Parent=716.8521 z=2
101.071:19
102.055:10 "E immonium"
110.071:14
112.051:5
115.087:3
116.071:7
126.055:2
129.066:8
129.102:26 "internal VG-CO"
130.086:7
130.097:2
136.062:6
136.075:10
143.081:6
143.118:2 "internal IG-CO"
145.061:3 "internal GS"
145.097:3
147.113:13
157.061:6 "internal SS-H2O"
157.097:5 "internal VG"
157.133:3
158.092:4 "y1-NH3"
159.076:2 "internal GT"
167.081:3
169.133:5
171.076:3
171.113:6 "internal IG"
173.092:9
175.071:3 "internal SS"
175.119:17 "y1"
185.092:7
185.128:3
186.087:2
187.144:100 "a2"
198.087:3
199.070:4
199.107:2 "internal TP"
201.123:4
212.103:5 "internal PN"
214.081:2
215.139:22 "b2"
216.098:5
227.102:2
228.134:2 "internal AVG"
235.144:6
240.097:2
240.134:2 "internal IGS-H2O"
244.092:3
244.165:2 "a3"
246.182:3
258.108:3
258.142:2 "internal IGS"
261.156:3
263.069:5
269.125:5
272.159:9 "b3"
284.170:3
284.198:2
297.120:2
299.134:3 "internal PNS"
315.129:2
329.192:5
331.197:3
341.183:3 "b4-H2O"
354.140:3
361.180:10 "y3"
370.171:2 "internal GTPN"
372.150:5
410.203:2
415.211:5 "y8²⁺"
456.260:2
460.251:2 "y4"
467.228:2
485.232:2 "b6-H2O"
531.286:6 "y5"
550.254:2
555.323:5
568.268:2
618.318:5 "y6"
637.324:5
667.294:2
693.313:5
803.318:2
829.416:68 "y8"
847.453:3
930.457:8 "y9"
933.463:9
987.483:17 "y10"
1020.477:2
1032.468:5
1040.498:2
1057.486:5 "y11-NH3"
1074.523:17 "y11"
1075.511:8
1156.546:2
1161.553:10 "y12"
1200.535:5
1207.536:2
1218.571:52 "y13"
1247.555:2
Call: TIGSSGTPNSAVGER
Confidence: confident
Molecular formula: C57H97N19O24
Monoisotopic mass: 1431.6954 Da
Precursor mass error: -4.0 ppm
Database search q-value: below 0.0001
Measured neutral mass: 1431.690 Da

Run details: The sample was prepared from Drosophila melanogaster. Proteins were proteolysed with trypsin. Recorded with HCD fragmentation (instrument: Q Exactive).